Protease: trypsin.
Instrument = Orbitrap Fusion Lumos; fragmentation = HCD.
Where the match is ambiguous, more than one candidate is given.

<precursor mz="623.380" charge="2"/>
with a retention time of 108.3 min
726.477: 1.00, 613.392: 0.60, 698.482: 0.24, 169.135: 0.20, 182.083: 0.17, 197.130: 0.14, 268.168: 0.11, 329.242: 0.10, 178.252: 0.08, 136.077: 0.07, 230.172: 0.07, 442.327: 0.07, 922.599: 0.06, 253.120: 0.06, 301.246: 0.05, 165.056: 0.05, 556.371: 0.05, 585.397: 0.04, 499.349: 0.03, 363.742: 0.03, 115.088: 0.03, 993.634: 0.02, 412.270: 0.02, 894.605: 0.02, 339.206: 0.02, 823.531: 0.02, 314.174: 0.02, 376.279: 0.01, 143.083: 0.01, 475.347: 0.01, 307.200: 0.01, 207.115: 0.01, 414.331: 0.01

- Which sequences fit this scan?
  [+229.1629]-VIGGGLPVAAY
P(correct): 99%
Alternatives: none found

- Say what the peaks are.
  115.088  int AA-CO
136.077  imm(Y)
143.083  int AA
169.135  int PV-CO
182.083  y1
197.130  int PV
230.172  intact tag
253.120  y2
268.168  int GLP
301.246  a1
329.242  b1
339.206  int PVAA
414.331  a2
442.327  b2
499.349  b3
556.371  b4
585.397  a5
613.392  b5
698.482  a6
726.477  b6
823.531  b7
894.605  a8
922.599  b8
993.634  b9

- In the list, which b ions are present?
  b1, b2, b3, b4, b5, b6, b7, b8 and b9.